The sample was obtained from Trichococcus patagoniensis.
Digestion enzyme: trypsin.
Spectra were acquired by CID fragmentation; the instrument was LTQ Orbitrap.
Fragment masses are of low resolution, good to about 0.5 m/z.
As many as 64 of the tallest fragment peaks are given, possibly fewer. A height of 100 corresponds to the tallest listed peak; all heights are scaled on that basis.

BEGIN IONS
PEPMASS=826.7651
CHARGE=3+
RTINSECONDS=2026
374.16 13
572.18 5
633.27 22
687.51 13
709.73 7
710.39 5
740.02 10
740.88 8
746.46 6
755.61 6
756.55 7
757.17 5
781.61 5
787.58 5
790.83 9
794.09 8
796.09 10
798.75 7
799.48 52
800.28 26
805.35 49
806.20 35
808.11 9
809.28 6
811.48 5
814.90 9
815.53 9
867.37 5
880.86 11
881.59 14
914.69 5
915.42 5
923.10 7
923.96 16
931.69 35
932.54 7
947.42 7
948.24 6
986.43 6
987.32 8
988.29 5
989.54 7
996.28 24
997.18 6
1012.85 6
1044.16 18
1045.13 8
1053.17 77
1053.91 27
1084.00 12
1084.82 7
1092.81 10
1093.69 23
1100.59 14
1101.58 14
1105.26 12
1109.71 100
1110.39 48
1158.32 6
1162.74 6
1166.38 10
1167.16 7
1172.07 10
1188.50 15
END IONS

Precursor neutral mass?
The neutral mass is 2477.273 Da, from (m/z − 1.00728) × 3.

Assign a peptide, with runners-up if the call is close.
M(ox)ILNETSYHGKGAINSIPLEFK - 99%

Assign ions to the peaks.
1109.71 y20++, 1053.17 y19++, 805.35 b7, 931.69 y17++, 996.28 y18++, 633.27 y5, 1044.16 y19-H2O++, 1188.50 y11, 1100.59 y20-H2O++, 374.16 b3, 687.51 y13++, 1105.26 b9, 1084.00 b20-H2O++, 880.86 y16++, 1166.38 y21++ or b21++, 1092.81 b20++, 709.73 b13++, 947.42 y8, 746.46 y6

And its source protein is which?
Lactaldehyde reductase (C8U37_110110, A0A2T5IK45), residues 5 to 26.

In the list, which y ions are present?
y5, y6, y8, y11, y13, y16, y17, y18, y19 and y20.

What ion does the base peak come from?
For m/z 1109.71, the assignment is y20++: the last 20 residues (LNETSYHGKGAINSIPLEFK), charge 2+.